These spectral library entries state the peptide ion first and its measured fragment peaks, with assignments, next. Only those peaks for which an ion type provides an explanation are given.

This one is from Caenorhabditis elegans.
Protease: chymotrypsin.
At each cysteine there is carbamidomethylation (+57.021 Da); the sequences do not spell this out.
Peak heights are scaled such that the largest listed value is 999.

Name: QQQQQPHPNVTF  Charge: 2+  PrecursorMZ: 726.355
166.086 = 487 y1,
239.114 = 905 b2-H2O,
257.125 = 799 b2,
267.134 = 501 y2,
311.172 = 890 int. PNV,
367.172 = 374 b3-H2O,
368.157 = 999 b3-NH3,
385.184 = 450 b3,
577.300 = 994 y5,
623.292 = 669 b5-H2O,
811.411 = 663 y7,
857.407 = 671 b7-H2O,
1068.500 = 377 b9-H2O
Estimated confidence: very high, 99%

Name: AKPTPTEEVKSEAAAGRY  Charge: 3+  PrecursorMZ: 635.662
171.113 = 195 int. PT-CO,
181.097 = 69 int. PT-H2O,
183.113 = 35 b2-NH3,
199.108 = 154 int. PT,
200.140 = 128 b2,
231.098 = 27 int. TE,
310.140 = 69 int. PTE-H2O,
328.151 = 50 int. PTE,
360.140 = 39 int. TEE,
395.205 = 50 y3,
429.199 = 27 int. TPTE,
457.194 = 188 int. PTEE,
466.242 = 63 y4,
537.278 = 108 y5,
556.263 = 105 int. PTEEV,
608.316 = 182 y6,
684.358 = 35 int. PTEEVK,
737.359 = 136 y7,
824.392 = 573 y8,
952.487 = 432 y9,
1051.554 = 186 y10,
1180.596 = 151 y11,
1291.628 = 41 y12-H2O,
1309.639 = 158 y12,
1410.689 = 199 y13,
1489.734 = 78 y14-H2O,
1507.741 = 999 y14,
1590.775 = 27 y15-H2O,
1608.790 = 169 y15,
1687.830 = 37 y16-H2O,
1705.842 = 182 y16
Estimated confidence: very high, 99%